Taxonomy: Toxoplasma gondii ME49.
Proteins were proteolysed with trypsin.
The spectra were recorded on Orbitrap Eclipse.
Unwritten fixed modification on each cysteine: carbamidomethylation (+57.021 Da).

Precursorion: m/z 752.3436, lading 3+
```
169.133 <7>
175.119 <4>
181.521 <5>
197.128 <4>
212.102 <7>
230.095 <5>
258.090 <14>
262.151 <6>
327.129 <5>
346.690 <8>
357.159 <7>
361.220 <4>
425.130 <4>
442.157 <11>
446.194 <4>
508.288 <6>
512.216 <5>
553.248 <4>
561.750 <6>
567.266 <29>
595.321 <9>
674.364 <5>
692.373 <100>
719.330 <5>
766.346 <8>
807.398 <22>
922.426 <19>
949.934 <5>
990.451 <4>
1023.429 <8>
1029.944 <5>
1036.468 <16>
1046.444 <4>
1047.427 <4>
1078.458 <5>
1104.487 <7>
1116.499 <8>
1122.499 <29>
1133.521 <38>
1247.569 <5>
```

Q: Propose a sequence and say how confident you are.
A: VPCPQHSTTNPNDDPSFVSR (99%)

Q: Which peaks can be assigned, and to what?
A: 175.119: y_1 +R, 262.151: y_2 +S, 361.220: y_3 +V, 508.288: y_4 +F, 595.321: y_5 +S, 692.373: y_6 +P, 346.690: y_6++, 807.398: y_7 +D, 922.426: y_8 +D, 1036.468: y_9 +N, 1133.521: y_10 +P, 567.266: y_10++, 1247.569: y_11 +N, 949.934: y_17++, 1029.944: y_18++ +C, 197.128: b_2 +VP, 357.159: b_3 +C, 719.330: b_6 +PQH, 1122.499: b_10, 561.750: b_10++, 674.364: y_6-H2O, 1116.499: y_10-NH3, 990.451: b_9-H2O, 1104.487: b_10-H2O, 169.133: a_2, 212.102: NP internal, 230.095: PC-CO internal, 258.090: PC internal, 327.129: PND internal, 442.157: PNDD internal